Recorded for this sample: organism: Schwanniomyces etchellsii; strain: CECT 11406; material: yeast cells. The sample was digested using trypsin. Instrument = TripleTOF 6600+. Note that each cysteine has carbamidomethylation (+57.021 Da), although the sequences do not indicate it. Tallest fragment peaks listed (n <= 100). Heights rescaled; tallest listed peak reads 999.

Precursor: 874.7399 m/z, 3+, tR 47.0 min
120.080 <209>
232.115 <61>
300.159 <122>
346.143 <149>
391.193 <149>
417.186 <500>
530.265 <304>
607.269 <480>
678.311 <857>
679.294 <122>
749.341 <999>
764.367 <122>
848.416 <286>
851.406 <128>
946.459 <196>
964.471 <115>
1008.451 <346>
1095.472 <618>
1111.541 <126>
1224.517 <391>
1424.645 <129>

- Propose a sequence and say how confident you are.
  MVDAIFSSLFSSLESCVAASESER (confident)

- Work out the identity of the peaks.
  391.193: y3, 607.269: y5, 678.311: y6, 749.341: y7, 848.416: y8, 1008.451: y9, 1095.472: y10, 1224.517: y11, 1424.645: y13, 346.143: b3, 417.186: b4, 530.265: b5, 764.367: b7, 851.406: b8, 964.471: b9, 1111.541: b10, 946.459: b9-H2O, 120.080: Imm-F

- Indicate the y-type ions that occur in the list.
  y3, y5, y6, y7, y8, y9, y10, y11 and y13.

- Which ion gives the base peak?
  The identity of the m/z 749.341 peak is y7: the last 7 residues (AASESER), charge 1+.

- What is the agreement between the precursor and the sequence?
  m/z calculated: 874.7402. Resulting error: -0.4 ppm.

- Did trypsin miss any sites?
  The peptide contains none.